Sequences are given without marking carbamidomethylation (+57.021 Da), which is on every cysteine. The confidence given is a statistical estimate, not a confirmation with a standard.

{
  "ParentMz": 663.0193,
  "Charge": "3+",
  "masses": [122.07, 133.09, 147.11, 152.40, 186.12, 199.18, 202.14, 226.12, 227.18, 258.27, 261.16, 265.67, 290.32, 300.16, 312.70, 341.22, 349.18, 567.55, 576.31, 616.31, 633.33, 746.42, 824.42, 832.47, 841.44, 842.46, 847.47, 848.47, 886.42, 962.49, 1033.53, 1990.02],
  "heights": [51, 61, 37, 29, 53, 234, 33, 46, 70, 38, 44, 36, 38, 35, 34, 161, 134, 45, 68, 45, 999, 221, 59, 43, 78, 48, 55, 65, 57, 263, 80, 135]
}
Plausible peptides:
1) LINVANSELADTLGNLSSR [confident]
Modified residues: none
Elemental formula: C83H143N25O31
Calculated mass: 1986.0382 Da
Precursor mass error: -1.1 ppm
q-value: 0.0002
Protein match: Methionine--tRNA ligase, mitochondrial (LOC113495148, A0A7E5VMQ1)
Taxon: Trichoplusia ni
Precursor neutral mass: 1986.036 Da
Peak annotations: 633.33 y6; 962.49 y9; 199.18 a2; 746.42 y7; 341.22 b3; 349.18 y3; 1033.53 y10; 841.44 b8; 227.18 b2; 576.31 y5; 824.42 b8-NH3; 847.47 y8; 616.31 y6-NH3

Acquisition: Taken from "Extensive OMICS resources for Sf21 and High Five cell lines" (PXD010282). Species listed for the study: Spodoptera frugiperda and Trichoplusia ni. Sample details: strain: High Five; material: cells; extract: tryptic peptides, high pH reversed-phase prefractionated; method: MaxQuant Andromeda peak list, HCD FTMS. The digest was prepared with trypsin. Fragment m/z values are singly charged equivalents where a charge could be assigned, and as recorded otherwise.